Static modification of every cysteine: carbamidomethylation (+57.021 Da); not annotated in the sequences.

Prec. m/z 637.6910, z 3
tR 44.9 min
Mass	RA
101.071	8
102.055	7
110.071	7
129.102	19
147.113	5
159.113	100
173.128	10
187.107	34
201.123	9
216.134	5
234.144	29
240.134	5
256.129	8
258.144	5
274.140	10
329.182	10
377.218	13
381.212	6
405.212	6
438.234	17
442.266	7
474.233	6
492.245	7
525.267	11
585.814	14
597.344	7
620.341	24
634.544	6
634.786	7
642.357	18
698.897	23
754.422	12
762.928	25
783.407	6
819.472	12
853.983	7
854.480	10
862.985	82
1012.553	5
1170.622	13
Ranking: {"SVSLQLISATKADAHGKGK": 0.99}
Formula: C82H143N25O27
Intensity explained: 75%
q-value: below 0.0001
Precursor neutral mass: 1910.051 Da
Residues whose order the peaks leave open: S1-V2, S8-A9, T10-K11, A12-D13, A14-K17
Fragment annotation:
- Imm-Q, 101.071
- Imm-H, 110.071
- y1-H2O, 129.102
- y1, 147.113
- a2, 159.113
- internal SL-CO, 173.128
- b2, 187.107
- internal SL, 201.123
- b3-H2O, 256.129
- b3, 274.140
- internal SLQ, 329.182
- internal SLQL, 442.266
- y12++, 585.814
- y6, 597.344
- y13++, 642.357
- y14++, 698.897
- y15-NH3++, 754.422
- y15++, 762.928
- y8, 783.407
- y16++, 819.472
- y17-H2O++, 853.983
- b17++, 854.480
- y17++, 862.985
- y10, 1012.553
- y12, 1170.622

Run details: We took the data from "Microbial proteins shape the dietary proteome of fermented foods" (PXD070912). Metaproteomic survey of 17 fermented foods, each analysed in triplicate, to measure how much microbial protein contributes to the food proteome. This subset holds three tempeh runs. Experimental condition: material: tempeh; extract: SDS lysate, S-Trap tryptic peptides. Enzymatic digestion was performed using trypsin. Spectra were recorded on Orbitrap Exploris 480 using HCD fragmentation.